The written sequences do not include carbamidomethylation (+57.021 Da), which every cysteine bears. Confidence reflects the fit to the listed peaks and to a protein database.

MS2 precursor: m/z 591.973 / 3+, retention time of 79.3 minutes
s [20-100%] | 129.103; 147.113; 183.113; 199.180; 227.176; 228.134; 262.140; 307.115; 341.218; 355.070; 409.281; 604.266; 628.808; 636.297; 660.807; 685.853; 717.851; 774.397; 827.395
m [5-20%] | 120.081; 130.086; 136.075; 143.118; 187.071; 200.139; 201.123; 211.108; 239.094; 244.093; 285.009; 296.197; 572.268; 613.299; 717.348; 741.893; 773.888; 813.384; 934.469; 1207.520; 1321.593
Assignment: LNLIITSDHGM(ox)TTVDK
Confidence: probable, 90%
PTMs: oxidation on M11 | Elemental formula: C75H128N20O27S | Monoisotopic mass: 1772.8979 Da | Share of listed intensity explained: 49% | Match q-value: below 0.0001 | Residues whose order the peaks leave open: L1-N2, T6-V14
Assignments: 228.134 b2, 660.807 y12^2, 604.266 y11^2, 341.218 b3, 147.113 y1, 129.103 y1-H2O, 774.397 y14^2 M+1, 628.808 y12-CH4SO^2, 262.140 y2, 211.108 b2-NH3, 717.348 y13^2, 200.139 a2, 773.888 y14^2, 741.893 y14-CH4SO^2, 1207.520 y11, 130.086 y1-NH3, 572.268 y11-CH4SO^2

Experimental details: Recorded for this sample: organism: human gut microbiota; material: fecal microbes (stool). Proteolytic enzyme: trypsin. Fragmentation by HCD; spectra measured on Orbitrap Fusion.